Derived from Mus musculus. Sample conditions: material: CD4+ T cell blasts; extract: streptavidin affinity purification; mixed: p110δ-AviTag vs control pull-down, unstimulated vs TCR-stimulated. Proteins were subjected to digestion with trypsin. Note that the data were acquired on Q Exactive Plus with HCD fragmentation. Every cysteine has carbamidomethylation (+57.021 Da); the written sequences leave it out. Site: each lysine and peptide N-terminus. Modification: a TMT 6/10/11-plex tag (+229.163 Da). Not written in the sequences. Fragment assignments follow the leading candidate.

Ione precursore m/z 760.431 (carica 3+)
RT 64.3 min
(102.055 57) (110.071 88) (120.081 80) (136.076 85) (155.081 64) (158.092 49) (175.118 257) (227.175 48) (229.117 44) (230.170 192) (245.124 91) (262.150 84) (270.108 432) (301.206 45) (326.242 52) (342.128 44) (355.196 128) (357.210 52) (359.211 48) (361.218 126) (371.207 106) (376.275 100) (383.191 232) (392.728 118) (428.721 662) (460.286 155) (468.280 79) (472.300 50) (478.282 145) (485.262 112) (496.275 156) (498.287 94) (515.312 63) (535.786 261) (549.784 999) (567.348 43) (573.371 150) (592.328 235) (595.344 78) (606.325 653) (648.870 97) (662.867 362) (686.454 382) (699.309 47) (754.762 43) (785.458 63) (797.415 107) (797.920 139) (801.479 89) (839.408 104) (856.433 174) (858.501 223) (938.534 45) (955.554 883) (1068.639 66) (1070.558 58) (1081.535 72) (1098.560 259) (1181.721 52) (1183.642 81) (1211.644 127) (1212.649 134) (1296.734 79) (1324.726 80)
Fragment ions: 175.118 = y1 +R, 262.150 = y2 +S, 361.218 = y3 +V, 460.286 = y4 +V, 573.371 = y5 +L, 686.454 = y6 +L, 801.479 = y7 +D, 858.501 = y8 +G, 955.554 = y9 +P, 478.282 = y9++, 1068.639 = y10 +L, 1181.721 = y11 +L, 359.211 = b1 +E, 515.312 = b2 +R, 371.207 = b4++ +PE, 856.433 = b5 +D, 428.721 = b5++, 485.262 = b6++ +L, 1098.560 = b7 +E, 549.784 = b7++, 1211.644 = b8 +L, 606.325 = b8++, 1324.726 = b9 +L, 662.867 = b9++, 797.415 = b12++ +PGD, 158.092 = y1-NH3, 245.124 = y2-NH3, 392.728 = y7-NH3++, 938.534 = y9-NH3, 498.287 = b2-NH3, 595.344 = b3-NH3, 839.408 = b5-NH3, 1081.535 = b7-NH3, 1070.558 = a7, 1183.642 = a8, 1296.734 = a9, 155.081 = int(PG), 227.175 = int(LL), 229.117 = int(DL), 270.108 = int(PGD), 326.242 = int(LLV), 342.128 = int(PED), 383.191 = int(LPGD), 496.275 = int(PGDLL), 102.055 = imm E, 230.170 = cleaved tag, 797.920 = b12++ isotope, 1212.649 = b8 isotope
What it could be:
1. ERPEDLELLPGDLLVVSR, probability 0.99
Elemental formula: C98[13C]4H172N25[15N]O32
Monoisotopic mass: 2278.2736 Da
Bond coverage: 16 of 17
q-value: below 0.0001
Taxon: Mus musculus
Precursor neutral mass: 2278.271 Da